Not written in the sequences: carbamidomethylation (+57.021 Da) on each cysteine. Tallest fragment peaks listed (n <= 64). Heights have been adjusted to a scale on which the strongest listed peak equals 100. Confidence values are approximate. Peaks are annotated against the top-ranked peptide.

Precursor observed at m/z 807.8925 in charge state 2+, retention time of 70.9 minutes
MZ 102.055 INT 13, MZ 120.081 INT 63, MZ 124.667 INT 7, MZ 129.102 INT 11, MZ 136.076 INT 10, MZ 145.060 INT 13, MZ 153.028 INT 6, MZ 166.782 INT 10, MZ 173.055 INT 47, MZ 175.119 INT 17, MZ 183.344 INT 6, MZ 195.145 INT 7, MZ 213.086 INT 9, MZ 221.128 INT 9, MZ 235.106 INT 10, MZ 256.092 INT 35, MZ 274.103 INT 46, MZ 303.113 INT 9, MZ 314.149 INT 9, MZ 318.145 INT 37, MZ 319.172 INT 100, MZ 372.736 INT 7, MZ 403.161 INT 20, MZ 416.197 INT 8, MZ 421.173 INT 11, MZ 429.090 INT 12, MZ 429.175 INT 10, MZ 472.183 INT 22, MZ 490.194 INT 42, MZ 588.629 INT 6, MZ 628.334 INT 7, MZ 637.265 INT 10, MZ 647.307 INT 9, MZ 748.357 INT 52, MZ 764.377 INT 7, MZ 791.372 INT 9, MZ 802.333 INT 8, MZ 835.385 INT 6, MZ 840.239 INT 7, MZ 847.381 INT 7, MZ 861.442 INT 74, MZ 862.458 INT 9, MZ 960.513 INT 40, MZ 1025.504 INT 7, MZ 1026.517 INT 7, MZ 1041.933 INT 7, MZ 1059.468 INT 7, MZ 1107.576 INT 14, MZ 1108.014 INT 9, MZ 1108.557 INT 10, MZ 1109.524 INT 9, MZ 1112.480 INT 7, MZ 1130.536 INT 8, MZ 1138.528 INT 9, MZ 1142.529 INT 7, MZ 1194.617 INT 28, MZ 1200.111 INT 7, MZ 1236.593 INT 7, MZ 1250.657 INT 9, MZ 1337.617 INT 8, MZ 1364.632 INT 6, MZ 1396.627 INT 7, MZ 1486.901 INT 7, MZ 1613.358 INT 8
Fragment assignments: y3 319.172, y8 861.442, Imm-F 120.081, y7 748.357, b1 173.055, b2 274.103, b4-H2O 490.194, y9 960.513, b2-H2O 256.092, y11 1194.617, b3-H2O 403.161, y1 175.119, y10 1107.576, a1 145.060, Imm-E 102.055, b3 421.173, internal FS 235.106, b5-H2O 637.265, y6 647.307
Top candidate: [Carbamyl]-ETFSFVLTNVDGSR
Posterior probability: 0.99
PTMs: carbamylation on the N-terminus
Formula: C70H107N19O25
Calculated monoisotopic mass: 1613.7686 Da
Mass error: +1.2 ppm
Intensity explained: 62%
Cleavages seen: 10 of 13
Taxon: Homo sapiens
Measured neutral mass: 1613.770 Da

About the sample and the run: Sample origin: Homo sapiens. Sample details: clinical group: histologically normal; time: adult; material: CD4+ T cells; extract: basic reversed-phase peptide fractionation; method: basic reversed-phase fractionation, LTQ Orbitrap Velos; fraction: 20. Protease for the digest: trypsin. Fragmentation by HCD.